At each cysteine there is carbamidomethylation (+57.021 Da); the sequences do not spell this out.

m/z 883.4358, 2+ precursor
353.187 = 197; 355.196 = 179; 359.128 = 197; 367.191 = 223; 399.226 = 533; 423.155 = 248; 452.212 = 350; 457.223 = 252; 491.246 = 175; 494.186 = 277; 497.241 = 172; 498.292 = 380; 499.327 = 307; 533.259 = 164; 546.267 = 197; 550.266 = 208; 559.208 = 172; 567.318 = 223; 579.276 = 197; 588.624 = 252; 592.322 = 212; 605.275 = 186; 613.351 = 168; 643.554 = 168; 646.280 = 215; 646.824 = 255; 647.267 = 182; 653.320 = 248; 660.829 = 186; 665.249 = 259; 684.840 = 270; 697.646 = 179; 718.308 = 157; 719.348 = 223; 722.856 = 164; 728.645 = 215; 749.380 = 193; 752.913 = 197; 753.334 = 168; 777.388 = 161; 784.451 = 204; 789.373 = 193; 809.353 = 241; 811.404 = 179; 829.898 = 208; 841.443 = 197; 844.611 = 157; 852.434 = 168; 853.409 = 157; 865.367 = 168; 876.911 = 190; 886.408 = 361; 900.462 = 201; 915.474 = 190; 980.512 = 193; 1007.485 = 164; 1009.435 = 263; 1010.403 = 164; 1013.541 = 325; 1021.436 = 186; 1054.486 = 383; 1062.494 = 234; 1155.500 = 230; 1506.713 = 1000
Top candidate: AIDVVSGGGSAVYGSDAIAG (confidence 0.75)
Precursor neutral mass: 1764.857 Da
Peak assignments:
399.226 → b4
498.292 → b5
533.259 → y6
567.318 → b6-H2O
753.334 → y8
1013.541 → b12
1506.713 → b17

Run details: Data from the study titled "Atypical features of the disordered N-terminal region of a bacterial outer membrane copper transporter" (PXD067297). Derived from Caulobacter vibrioides NA1000. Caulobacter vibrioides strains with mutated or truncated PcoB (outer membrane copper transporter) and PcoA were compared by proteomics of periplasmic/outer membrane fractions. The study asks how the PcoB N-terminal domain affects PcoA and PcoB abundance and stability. Sample details: strain: NA1000; medium: PYE. Cleavage enzyme: trypsin. MS used: timsTOF Pro.